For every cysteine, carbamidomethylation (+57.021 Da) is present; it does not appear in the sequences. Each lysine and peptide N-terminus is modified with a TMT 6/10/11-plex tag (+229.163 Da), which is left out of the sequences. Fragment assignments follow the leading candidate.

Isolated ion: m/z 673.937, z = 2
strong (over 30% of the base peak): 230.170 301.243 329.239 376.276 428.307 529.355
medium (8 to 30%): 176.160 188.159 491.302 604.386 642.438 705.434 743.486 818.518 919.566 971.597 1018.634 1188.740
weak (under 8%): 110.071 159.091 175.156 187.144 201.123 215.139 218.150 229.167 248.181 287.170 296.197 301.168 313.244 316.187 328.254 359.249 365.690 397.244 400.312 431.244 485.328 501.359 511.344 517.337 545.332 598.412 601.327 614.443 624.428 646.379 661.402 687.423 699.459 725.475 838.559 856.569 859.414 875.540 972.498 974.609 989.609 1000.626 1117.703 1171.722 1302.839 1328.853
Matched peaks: internal TI-CO = 187.144, internal VT = 201.123, internal TI = 215.139, whole tag = 230.170, a1 = 301.243, internal TIT = 316.187, b1 = 329.239, y1-NH3 = 359.249, y1 = 376.276, a2 = 400.312, b2 = 428.307, y2 = 491.302, a3 = 501.359, b3-H2O = 511.344, b3 = 529.355, y3 = 604.386, a4 = 614.443, b4-H2O = 624.428, b4 = 642.438, y4-H2O = 687.423, y4 = 705.434, b5-H2O = 725.475, b5 = 743.486, y5 = 818.518, b6-H2O = 838.559, b6 = 856.569, y6 = 919.566, b7 = 971.597, y7-H2O = 1000.626, y7 = 1018.634
Top hit: VVTITLDK (confidence 99%)
Modifications: only the fixed ones | Calculated monoisotopic mass: 1345.8586 Da | Matched intensity: 82% | Bond coverage: 7 of 7 | Order taken from the database: none

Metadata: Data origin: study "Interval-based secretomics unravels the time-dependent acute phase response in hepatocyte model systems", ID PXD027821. The sample was taken from Homo sapiens. Sample details: material: secretome (cell culture supernatant). Digested with trypsin. Instrument used: Q Exactive.